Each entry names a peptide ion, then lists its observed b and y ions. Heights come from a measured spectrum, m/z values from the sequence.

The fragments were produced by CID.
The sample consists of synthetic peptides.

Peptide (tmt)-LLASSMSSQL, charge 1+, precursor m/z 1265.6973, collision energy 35
- 456.338 | 21.0 (b2)
- 527.375 | 30.0 (b3)
- 614.407 | 29.0 (b4)
- 701.440 | 36.0 (b5)
- 810.366 | 1.0 (y8)
- 832.480 | 43.0 (b6)
- 919.512 | 63.0 (b7)
- 923.450 | 4.0 (y9)
- 1006.544 | 34.0 (b8)
- 1134.603 | 100.0 (b9)

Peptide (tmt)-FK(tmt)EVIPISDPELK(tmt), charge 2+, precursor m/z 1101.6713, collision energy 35
- 376.276 | 8.0 (y1)
- 377.239 | 1.0 (b1)
- 489.360 | 12.0 (y2)
- 618.402 | 1.0 (y3)
- 686.934 | 6.0 (b8++)
- 715.455 | 99.0 (y4)
- 734.497 | 3.0 (b2)
- 744.447 | 2.0 (b9++)
- 830.482 | 2.0 (y5)
- 857.495 | 2.0 (b11++)
- 863.539 | 8.0 (b3)
- 913.556 | 4.0 (y12++)
- 917.514 | 4.0 (y6)
- 962.608 | 17.0 (b4)
- 1030.598 | 1.0 (y7)
- 1075.692 | 44.0 (b5)
- 1127.651 | 28.0 (y8)
- 1240.735 | 4.0 (y9)
- 1285.828 | 7.0 (b7)
- 1339.803 | 3.0 (y10)
- 1468.846 | 2.0 (y11)
- 1487.887 | 100.0 (b9)
- 1713.983 | 3.0 (b11)
- 1827.067 | 3.0 (b12)

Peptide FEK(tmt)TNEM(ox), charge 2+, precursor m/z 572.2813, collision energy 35
- 166.053 | 16.0 (y1)
- 277.118 | 38.0 (b2)
- 295.096 | 19.0 (y2)
- 368.216 | 3.0 (b4++)
- 409.139 | 16.0 (y3)
- 425.237 | 25.0 (b5++)
- 434.226 | 13.0 (y5++)
- 489.758 | 100.0 (b6++)
- 498.747 | 23.0 (y6++)
- 510.186 | 35.0 (y4)
- 634.376 | 59.0 (b3)
- 735.424 | 34.0 (b4)
- 849.467 | 69.0 (b5)
- 867.444 | 32.0 (y5)
- 978.509 | 85.0 (b6)
- 996.487 | 3.0 (y6)

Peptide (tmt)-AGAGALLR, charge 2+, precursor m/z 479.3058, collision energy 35
- 175.119 | 40.0 (y1)
- 288.203 | 3.0 (y2)
- 301.207 | 12.0 (b1)
- 358.229 | 7.0 (b2)
- 401.287 | 6.0 (y3)
- 429.266 | 13.0 (b3)
- 472.324 | 12.0 (y4)
- 486.287 | 10.0 (b4)
- 529.346 | 17.0 (y5)
- 557.324 | 55.0 (b5)
- 600.383 | 7.0 (y6)
- 657.404 | 27.0 (y7)
- 670.409 | 100.0 (b6)
- 783.493 | 54.0 (b7)

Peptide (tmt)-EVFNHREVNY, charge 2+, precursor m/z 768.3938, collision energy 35
- 359.213 | 22.0 (b1)
- 428.729 | 3.0 (b5++)
- 458.281 | 14.0 (b2)
- 506.780 | 15.0 (b6++)
- 571.301 | 29.0 (b7++)
- 589.291 | 3.0 (y9++)
- 605.350 | 12.0 (b3)
- 620.835 | 27.0 (b8++)
- 677.857 | 100.0 (b9++)
- 680.336 | 9.0 (y5)
- 719.393 | 21.0 (b4)
- 817.395 | 14.0 (y6)
- 856.451 | 12.0 (b5)
- 931.438 | 12.0 (y7)
- 1012.553 | 1.0 (b6)
- 1078.506 | 23.0 (y8)
- 1177.575 | 24.0 (y9)
- 1240.664 | 1.0 (b8)

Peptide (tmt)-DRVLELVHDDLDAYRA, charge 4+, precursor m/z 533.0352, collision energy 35
- 345.197 | 1.0 (b1)
- 397.906 | 7.0 (b8+++)
- 409.219 | 4.0 (y3)
- 412.201 | 2.0 (y7++)
- 421.750 | 6.0 (b5++)
- 436.249 | 26.0 (b9+++)
- 474.591 | 100.0 (b10+++)
- 478.292 | 19.0 (b6++)
- 480.257 | 14.0 (y4)
- 510.591 | 6.0 (y13+++)
- 512.286 | 15.0 (b11+++)
- 527.827 | 2.0 (b7++)
- 550.628 | 25.0 (b12+++)
- 574.307 | 4.0 (b13+++)
- 595.283 | 26.0 (y5)
- 596.356 | 18.0 (b8++)
- 653.869 | 2.0 (b9++)
- 708.367 | 11.0 (y6)
- 711.383 | 9.0 (b10++)
- 823.394 | 7.0 (y7)
- 938.421 | 5.0 (y8)
- 955.577 | 2.0 (b6)
- 1054.646 | 1.0 (b7)

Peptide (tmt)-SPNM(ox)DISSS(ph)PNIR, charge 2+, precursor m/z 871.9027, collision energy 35
- 317.202 | 2.0 (b1)
- 377.168 | 1.0 (y6++)
- 477.226 | 1.0 (y8++)
- 499.299 | 37.0 (y4)
- 528.298 | 2.0 (b3)
- 666.297 | 2.0 (y5)
- 713.805 | 2.0 (y12++)
- 753.329 | 3.0 (y6)
- 790.360 | 59.0 (b5)
- 840.361 | 100.0 (y7)
- 903.444 | 4.0 (b6)
- 953.445 | 7.0 (y8)
- 990.476 | 2.0 (b7)
- 1068.472 | 1.0 (y9)
- 1077.508 | 2.0 (b8)
- 1329.550 | 1.0 (y11)
- 1426.603 | 3.0 (y12)
- 1455.602 | 1.0 (b11)
- 1568.687 | 3.0 (b12)

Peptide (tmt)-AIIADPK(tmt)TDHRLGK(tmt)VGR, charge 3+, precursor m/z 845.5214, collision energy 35
- 301.207 | 2.0 (b1)
- 414.291 | 4.0 (b2)
- 527.375 | 3.0 (b3)
- 576.370 | 36.0 (y8++)
- 598.413 | 2.0 (b4)
- 692.416 | 4.0 (b9++)
- 713.440 | 55.0 (b5)
- 745.488 | 3.0 (y5)
- 810.492 | 1.0 (b6)
- 858.572 | 2.0 (y6)
- 895.538 | 2.0 (b12++)
- 911.562 | 100.0 (y12++)
- 969.076 | 2.0 (y13++)
- 1004.594 | 1.0 (y14++)
- 1061.136 | 1.0 (y15++)
- 1117.678 | 1.0 (y16++)
- 1151.732 | 7.0 (y8)
- 1152.212 | 3.0 (b15++)
- 1180.723 | 3.0 (b16++)
- 1383.825 | 11.0 (b9)

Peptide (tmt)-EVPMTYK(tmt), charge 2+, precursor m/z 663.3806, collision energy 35
- 359.213 | 48.0 (b1)
- 376.276 | 9.0 (y1)
- 434.744 | 1.0 (y5++)
- 458.281 | 46.0 (b2)
- 484.278 | 1.0 (y6++)
- 539.339 | 8.0 (y2)
- 555.334 | 2.0 (b3)
- 640.387 | 10.0 (y3)
- 686.374 | 3.0 (b4)
- 771.427 | 4.0 (y4)
- 787.422 | 4.0 (b5)
- 868.480 | 100.0 (y5)
- 950.485 | 3.0 (b6)
- 967.548 | 16.0 (y6)